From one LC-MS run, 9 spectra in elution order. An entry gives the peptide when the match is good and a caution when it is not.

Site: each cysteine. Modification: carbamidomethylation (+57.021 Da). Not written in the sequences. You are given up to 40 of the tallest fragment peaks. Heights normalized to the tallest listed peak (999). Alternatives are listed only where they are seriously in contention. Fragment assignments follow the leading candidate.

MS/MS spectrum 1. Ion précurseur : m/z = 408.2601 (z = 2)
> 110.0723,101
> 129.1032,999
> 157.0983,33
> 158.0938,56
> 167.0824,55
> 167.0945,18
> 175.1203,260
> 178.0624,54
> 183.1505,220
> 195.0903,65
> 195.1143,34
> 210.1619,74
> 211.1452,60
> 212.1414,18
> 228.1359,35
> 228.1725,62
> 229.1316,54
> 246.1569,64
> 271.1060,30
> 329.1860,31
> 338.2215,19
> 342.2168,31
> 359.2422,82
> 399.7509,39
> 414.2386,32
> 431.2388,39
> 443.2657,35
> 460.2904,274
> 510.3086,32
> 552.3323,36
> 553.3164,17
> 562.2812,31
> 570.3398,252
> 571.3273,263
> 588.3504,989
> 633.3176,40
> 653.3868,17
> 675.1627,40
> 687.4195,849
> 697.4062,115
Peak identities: 588.3504 y5, 687.4195 y6, 460.2904 y4, 571.3273 y5-NH3, 175.1203 y1, 570.3398 y5-H2O, 359.2422 y3, 210.1619 b2-H2O, 246.1569 y2, 228.1725 b2, 211.1452 b2-NH3, 158.0938 y1-NH3, 229.1316 y2-NH3, 399.7509 precursor-NH3++, 228.1359 int. VQ, 443.2657 y4-NH3, 414.2386 int. QTLA, 329.1860 int. VQT, 342.2168 y3-NH3, 338.2215 b3-H2O
ID: KVQTLAR, probability 99%
Precursor mass error: +3.9 ppm | Protein's organism: Homo sapiens | Order taken from the database: none

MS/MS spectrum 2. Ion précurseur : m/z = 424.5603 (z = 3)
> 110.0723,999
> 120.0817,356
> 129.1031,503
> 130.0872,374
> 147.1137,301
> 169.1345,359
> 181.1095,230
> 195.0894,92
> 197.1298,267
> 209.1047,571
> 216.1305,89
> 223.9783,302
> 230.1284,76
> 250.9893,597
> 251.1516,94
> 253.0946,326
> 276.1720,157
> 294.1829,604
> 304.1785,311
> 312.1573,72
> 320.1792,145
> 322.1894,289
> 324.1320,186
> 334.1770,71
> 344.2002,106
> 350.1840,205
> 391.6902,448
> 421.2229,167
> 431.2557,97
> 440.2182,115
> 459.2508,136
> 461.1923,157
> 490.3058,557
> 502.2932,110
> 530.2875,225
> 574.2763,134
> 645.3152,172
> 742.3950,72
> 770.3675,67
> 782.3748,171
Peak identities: 110.0723 imm. H, 294.1829 y2, 209.1047 b2, 490.3058 y4, 129.1031 y1-H2O, 391.6902 b7++, 130.0872 y1-NH3, 120.0817 imm. F, 253.0946 int. HD, 304.1785 b3-H2O, 147.1137 y1, 322.1894 b3, 197.1298 y3++, 181.1095 a2, 530.2875 b5, 324.1320 int. AHD, 782.3748 b7, 276.1720 y2-H2O, 461.1923 int. HAHD, 459.2508 b4, 440.2182 b8++, 502.2932 a5, 344.2002 int. PVF, 431.2557 a4, 251.1516 int. LH, 230.1284 b4++, 742.3950 y6, 312.1573 int. DPV, 334.1770 b6++
ID: HALHAHDPVFK, probability 99%
Precursor mass error: +1.6 ppm | Protein's organism: Homo sapiens | Order taken from the database: H1-A2

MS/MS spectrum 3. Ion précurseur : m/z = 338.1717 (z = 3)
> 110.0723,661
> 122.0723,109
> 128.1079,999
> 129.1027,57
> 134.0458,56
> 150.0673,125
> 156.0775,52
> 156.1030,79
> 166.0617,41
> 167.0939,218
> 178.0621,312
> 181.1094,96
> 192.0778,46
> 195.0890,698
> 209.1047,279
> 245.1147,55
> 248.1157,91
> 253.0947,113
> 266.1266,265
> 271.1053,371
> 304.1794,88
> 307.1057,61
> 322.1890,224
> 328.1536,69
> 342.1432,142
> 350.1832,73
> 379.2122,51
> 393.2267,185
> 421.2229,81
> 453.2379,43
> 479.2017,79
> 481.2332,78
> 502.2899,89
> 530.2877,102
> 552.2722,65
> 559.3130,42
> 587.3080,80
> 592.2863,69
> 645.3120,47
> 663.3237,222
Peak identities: 128.1079 a1, 195.0890 int. GH, 110.0723 imm. H, 271.1053 y2, 209.1047 int. HA, 266.1266 int. GHA, 322.1890 a3, 663.3237 y6, 167.0939 int. GH-CO, 393.2267 a4, 342.1432 y3, 253.0947 y2-H2O, 181.1094 int. HA-CO, 421.2229 b4, 479.2017 y4, 156.1030 b1, 350.1832 b3, 592.2863 y5, 134.0458 y1, 379.2122 int. GHAL, 645.3120 y6-H2O
ID: [Acetyl]-IGHALHAHD, probability 99%
Precursor mass error: +4.6 ppm | Protein's organism: Homo sapiens | Order taken from the database: G2-H3

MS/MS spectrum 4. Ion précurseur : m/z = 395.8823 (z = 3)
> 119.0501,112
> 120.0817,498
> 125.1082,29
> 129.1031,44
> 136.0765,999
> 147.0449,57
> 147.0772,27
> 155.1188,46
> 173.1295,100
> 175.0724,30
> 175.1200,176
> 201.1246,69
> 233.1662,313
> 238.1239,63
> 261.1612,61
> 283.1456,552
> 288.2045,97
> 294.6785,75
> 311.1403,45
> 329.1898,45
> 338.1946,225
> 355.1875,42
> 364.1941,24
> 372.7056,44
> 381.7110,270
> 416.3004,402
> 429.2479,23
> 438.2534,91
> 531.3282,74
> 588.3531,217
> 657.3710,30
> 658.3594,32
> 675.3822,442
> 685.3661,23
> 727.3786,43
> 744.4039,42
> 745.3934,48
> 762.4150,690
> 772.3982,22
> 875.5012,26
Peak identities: 136.0765 imm. Y, 762.4150 y7, 283.1456 a2, 120.0817 imm. F, 675.3822 y6, 416.3004 y3, 233.1662 int. FL-CO, 381.7110 y7++, 338.1946 y6++, 588.3531 y5, 175.1200 y1, 173.1295 int. LS-CO, 288.2045 y2, 438.2534 y8++, 294.6785 y5++, 531.3282 y4, 201.1246 int. LS, 261.1612 int. FL, 745.3934 y7-NH3, 311.1403 b2, 329.1898 y6-H2O++, 372.7056 y7-H2O++, 744.4039 y7-H2O, 658.3594 y6-NH3, 175.0724 int. SS, 657.3710 y6-H2O, 147.0772 int. SS-CO, 875.5012 y8, 429.2479 y8-H2O++
ID: YFLSSGDKIR, probability 99%
Precursor mass error: +5.1 ppm | Protein's organism: Homo sapiens | Order taken from the database: Y1-F2

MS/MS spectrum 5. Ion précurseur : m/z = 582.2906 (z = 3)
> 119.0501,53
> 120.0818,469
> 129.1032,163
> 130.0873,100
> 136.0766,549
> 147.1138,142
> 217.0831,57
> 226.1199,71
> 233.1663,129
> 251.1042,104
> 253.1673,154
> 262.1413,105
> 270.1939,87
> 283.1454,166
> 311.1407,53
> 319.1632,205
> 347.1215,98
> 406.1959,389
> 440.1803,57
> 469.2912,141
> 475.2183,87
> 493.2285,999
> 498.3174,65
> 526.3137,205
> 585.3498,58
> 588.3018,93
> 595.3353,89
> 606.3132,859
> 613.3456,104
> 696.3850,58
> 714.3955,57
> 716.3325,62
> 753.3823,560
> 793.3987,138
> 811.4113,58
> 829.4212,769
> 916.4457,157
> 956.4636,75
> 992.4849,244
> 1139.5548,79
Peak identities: 493.2285 y5, 606.3132 y6, 829.4212 b8, 753.3823 y7, 136.0766 imm. Y, 120.0818 imm. F, 406.1959 y4, 992.4849 b9, 319.1632 y3, 526.3137 b5, 283.1454 int. YF-CO, 129.1032 y1-H2O, 916.4457 y8, 253.1673 b2-NH3, 147.1138 y1, 469.2912 b4, 262.1413 y2, 613.3456 b6, 130.0873 y1-NH3, 347.1215 int. SSGD, 588.3018 y6-H2O, 595.3353 b6-H2O, 270.1939 b2, 475.2183 y5-H2O, 1139.5548 b10, 498.3174 a5, 696.3850 b7-H2O, 811.4113 b8-H2O, 585.3498 a6, 217.0831 int. TD, 714.3955 b7, 311.1407 int. YF
ID: LRAQGSTDYFLSSGDK, probability 99%
Precursor mass error: +4.1 ppm | Protein's organism: Homo sapiens | Order taken from the database: L1-R2, A3-Q4

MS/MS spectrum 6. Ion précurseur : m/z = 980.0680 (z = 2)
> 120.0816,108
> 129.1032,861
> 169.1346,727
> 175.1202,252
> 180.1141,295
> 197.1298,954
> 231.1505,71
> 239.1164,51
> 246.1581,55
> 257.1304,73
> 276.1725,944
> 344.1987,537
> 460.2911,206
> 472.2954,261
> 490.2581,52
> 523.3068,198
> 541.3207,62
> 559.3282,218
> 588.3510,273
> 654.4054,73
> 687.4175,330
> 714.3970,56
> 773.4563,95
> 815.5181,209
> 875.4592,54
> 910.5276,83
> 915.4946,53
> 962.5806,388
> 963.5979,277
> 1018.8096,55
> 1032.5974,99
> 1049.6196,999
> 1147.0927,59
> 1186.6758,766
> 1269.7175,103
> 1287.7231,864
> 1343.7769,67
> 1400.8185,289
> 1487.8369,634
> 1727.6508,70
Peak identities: 1049.6196 y9, 197.1298 b2, 276.1725 int. FK, 1287.7231 y11, 1186.6758 y10, 169.1346 a2, 1487.8369 y13, 344.1987 b3, 962.5806 y8, 687.4175 y6, 1400.8185 y12, 588.3510 y5, 472.2954 b4, 175.1202 y1, 559.3282 b5, 815.5181 y7, 460.2911 y4, 120.0816 imm. F, 1269.7175 y11-H2O, 1032.5974 y9-NH3, 773.4563 b7, 910.5276 b8, 654.4054 b6-H2O, 541.3207 b5-H2O, 246.1581 y2, 239.1164 int. TH
ID: PVFKSITHSFKVQTLAR, probability 99%
Precursor mass error: +5.8 ppm | Protein's organism: Homo sapiens | Order taken from the database: P1-V2, T14-L15

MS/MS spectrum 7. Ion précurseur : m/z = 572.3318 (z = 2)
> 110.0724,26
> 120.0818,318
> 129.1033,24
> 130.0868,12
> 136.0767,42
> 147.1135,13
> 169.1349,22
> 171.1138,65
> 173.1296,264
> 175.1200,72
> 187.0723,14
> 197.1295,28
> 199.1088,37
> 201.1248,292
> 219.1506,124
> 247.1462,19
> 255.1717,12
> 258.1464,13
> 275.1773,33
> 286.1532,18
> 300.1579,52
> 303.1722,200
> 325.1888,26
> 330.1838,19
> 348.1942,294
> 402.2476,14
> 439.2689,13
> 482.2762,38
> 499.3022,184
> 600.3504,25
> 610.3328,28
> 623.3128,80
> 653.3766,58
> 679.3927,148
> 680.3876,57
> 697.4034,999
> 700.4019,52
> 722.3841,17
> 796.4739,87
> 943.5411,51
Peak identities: 697.4034 y6, 120.0818 imm. F, 348.1942 b3, 201.1248 b2, 173.1296 a2, 499.3022 y4, 679.3927 y6-H2O, 219.1506 int. FV-CO, 796.4739 y7, 175.1200 y1, 171.1138 int. PT-CO, 943.5411 y8, 482.2762 y4-NH3, 199.1088 int. PT, 197.1295 int. VP, 325.1888 int. PVQ, 600.3504 y5, 169.1349 int. VP-CO, 247.1462 int. FV, 330.1838 b3-H2O, 286.1532 y2-NH3, 402.2476 y3
ID: SLFVPTPVQR, probability 99%
Precursor mass error: +3.7 ppm | Protein's organism: Homo sapiens | Order taken from the database: S1-L2, V8-Q9

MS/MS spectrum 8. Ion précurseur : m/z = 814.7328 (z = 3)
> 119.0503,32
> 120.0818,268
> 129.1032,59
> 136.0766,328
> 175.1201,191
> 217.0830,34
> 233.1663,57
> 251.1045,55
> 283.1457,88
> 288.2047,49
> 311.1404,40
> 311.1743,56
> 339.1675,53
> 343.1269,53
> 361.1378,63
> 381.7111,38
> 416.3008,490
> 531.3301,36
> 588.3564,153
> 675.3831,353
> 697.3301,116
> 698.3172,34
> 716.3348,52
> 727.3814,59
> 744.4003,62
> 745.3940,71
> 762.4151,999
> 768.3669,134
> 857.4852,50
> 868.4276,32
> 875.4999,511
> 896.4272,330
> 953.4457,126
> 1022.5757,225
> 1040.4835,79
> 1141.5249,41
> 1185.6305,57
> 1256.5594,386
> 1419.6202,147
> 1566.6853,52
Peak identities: 762.4151 y7, 875.4999 y8, 416.3008 y3, 675.3831 y6, 136.0766 imm. Y, 120.0818 imm. F, 1022.5757 y9, 175.1201 y1, 283.1457 int. YF-CO, 745.3940 y7-NH3, 361.1378 int. GSTD, 744.4003 y7-H2O, 1185.6305 y10, 857.4852 y8-H2O, 288.2047 y2, 311.1404 int. YF, 381.7111 y7++, 531.3301 y4, 217.0830 int. TD
ID: [Acetyl]-EEQLRAQGSTDYFLSSGDKIR, probability 90%
Precursor mass error: -2.3 ppm | Protein's organism: Homo sapiens | Order taken from the database: E1-D11, S16-G17

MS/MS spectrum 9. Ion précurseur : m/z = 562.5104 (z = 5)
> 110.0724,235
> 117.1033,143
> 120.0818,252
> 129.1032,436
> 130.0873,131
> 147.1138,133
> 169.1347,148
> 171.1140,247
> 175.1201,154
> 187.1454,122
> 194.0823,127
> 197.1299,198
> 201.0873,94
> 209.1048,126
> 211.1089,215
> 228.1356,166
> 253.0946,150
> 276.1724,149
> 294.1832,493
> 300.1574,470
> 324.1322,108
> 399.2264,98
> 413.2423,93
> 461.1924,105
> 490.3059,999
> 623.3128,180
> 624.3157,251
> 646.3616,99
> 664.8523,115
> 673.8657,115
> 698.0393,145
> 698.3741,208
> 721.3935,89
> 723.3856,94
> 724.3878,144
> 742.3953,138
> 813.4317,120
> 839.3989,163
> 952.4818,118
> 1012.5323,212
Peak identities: 490.3059 y4, 294.1832 y2, 129.1032 y1-H2O, 120.0818 imm. F, 171.1140 int. IG, 110.0724 imm. H, 197.1299 y3++, 228.1356 int. IN, 253.0946 int. HD, 276.1724 y2-H2O, 724.3878 y6-H2O, 742.3953 y6, 147.1138 y1, 130.0873 y1-NH3, 209.1048 int. HA, 813.4317 y7, 664.8523 y12++, 324.1322 int. AHD, 461.1924 int. HAHD, 721.3935 y13++
ID: NFLVPPEKSINKIGHALHAHDPVFK, probability 80%; alternatively NLFVPPEKSINKIGHALHAHDPVFK, probability 10%
These differ by one swap of neighbours.

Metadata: The material is from Homo sapiens. The fragments were produced by HCD.